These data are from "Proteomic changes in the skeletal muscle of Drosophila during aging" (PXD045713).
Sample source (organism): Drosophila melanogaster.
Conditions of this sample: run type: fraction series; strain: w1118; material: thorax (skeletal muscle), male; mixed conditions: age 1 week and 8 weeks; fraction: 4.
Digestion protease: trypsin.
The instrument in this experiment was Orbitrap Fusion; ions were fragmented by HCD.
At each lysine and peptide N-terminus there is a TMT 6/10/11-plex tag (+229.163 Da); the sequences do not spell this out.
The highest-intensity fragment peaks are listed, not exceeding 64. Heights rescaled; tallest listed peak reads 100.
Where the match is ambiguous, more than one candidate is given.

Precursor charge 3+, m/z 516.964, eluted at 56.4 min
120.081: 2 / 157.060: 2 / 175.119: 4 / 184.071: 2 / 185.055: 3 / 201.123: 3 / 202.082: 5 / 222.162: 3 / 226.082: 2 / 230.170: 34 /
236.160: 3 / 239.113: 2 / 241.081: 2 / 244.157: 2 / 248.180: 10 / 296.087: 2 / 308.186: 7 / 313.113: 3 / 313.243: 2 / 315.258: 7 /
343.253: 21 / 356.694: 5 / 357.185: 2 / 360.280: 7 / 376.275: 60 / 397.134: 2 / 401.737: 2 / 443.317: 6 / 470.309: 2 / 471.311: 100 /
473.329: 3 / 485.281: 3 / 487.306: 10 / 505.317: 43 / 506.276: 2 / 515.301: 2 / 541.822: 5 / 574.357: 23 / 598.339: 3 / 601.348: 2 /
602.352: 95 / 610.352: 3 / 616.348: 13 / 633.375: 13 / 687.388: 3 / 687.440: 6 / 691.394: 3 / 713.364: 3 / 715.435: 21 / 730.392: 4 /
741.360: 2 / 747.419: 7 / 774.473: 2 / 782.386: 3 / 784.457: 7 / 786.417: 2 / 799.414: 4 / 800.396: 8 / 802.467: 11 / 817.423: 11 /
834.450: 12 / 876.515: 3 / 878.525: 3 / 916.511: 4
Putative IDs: {"LQMISNQEK": "secure, 99%"}
Modifications: only the fixed ones
Molecular formula: C61[13C]8H119N15[15N]2O20S
Calculated mass: 1547.8747 Da
Matched intensity: 82%
Backbone bonds with an ion: 8 of 8
From protein: Isoform A of C-terminal-binding protein (CtBP, O46036-2)
Location: 378-386
Protein's organism: Drosophila melanogaster
Observed mass: 1547.870 Da
Peak assignments: y1 at 376.275; y2 at 505.317; y3 at 633.375; y4 at 747.419; y5 at 834.450; b1 at 343.253; b2 at 471.311; b3 at 602.352; b4 at 715.435; b5 at 802.467; b6 at 916.511; y2-H2O at 487.306; y2-H2O++ at 244.157; y3-NH3 at 616.348; y3-H2O++ at 308.186; y4-NH3 at 730.392; y5-NH3 at 817.423; b5-H2O at 784.457; a1 at 315.258; a2 at 443.317; a3 at 574.357; a4 at 687.440; a5 at 774.473; int SN-H2O at 184.071; int IS at 201.123; int SN at 202.082; tag ion at 230.170